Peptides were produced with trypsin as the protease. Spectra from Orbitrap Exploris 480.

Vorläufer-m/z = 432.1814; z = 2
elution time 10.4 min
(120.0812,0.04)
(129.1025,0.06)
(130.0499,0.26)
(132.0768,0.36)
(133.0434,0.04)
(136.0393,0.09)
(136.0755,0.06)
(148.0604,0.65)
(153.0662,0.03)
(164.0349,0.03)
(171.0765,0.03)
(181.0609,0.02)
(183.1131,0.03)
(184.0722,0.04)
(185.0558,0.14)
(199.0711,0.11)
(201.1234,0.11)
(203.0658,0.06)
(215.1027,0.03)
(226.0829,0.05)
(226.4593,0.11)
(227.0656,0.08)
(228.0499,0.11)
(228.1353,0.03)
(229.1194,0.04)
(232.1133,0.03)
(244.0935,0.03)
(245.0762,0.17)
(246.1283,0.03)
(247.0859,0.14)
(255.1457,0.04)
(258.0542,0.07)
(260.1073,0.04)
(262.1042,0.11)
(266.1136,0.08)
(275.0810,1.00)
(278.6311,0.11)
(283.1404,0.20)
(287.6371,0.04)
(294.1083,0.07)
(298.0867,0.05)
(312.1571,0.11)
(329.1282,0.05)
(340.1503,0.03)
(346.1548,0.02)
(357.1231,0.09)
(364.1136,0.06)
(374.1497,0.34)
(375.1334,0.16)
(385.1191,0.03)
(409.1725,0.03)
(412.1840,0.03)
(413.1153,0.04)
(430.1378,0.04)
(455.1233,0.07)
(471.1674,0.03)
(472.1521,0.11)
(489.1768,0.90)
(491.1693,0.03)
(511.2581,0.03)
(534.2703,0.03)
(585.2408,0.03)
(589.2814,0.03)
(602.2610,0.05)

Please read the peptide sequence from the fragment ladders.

The precursor m/z of 432.1814 at charge 2+ translates to a neutral mass of 862.348 Da.

y fragments, read from the C-terminus, starting with one water and one proton (19.018):
y1 148.0604: +129.0426 = E
y2 262.1042: +114.0438 = N
y(n) 589.2814: +327.1772 = a gap, not read here
Interval from the last y ion to the full peptide (MH+): 274.07 = a gap consistent with C(+57.02) + N

The b-ion series, read from the N-terminus, with a start of 1.007 (one proton):
b2 275.0810: +274.0737 = a gap consistent with C(+57.02) + N
b3 374.1497: +99.0687 = V
b4 489.1768: +115.0271 = D
b5 602.2610: +113.0842 = L/I
Mass difference, last b ion to MH+ minus H2O: 243.08 = a gap consistent with D + Q, or E + N, or G + W

Putting the steps together: [274.0737 Da]VDLNE. This is not a full sequence. L = Leu or Ile.

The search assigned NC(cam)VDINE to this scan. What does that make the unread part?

The gap of 274.0737 is NC(cam), calculated 274.074.
Its calculated mass is 862.349 Da, and the precursor gives 862.348.

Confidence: probable
Fragment matches:
m/z 130.0499: y1-H2O
m/z 133.0434: C(cam) immonium
m/z 148.0604: y1
m/z 201.1234: internal-DI-CO
m/z 215.1027: internal-VD
m/z 228.1353: internal-IN
m/z 229.1194: internal-DI
m/z 232.1133: internal-C(cam)V-CO
m/z 244.0935: y2-H2O
m/z 245.0762: y2-NH3
m/z 247.0859: a2
m/z 258.0542: b2-NH3
m/z 260.1073: internal-C(cam)V
m/z 262.1042: y2
m/z 275.0810: b2
m/z 346.1548: a3
m/z 357.1231: b3-NH3
m/z 374.1497: b3
m/z 375.1334: internal-C(cam)VD
m/z 471.1674: b4-H2O
m/z 472.1521: b4-NH3
m/z 489.1768: b4
m/z 589.2814: y5
m/z 602.2610: b5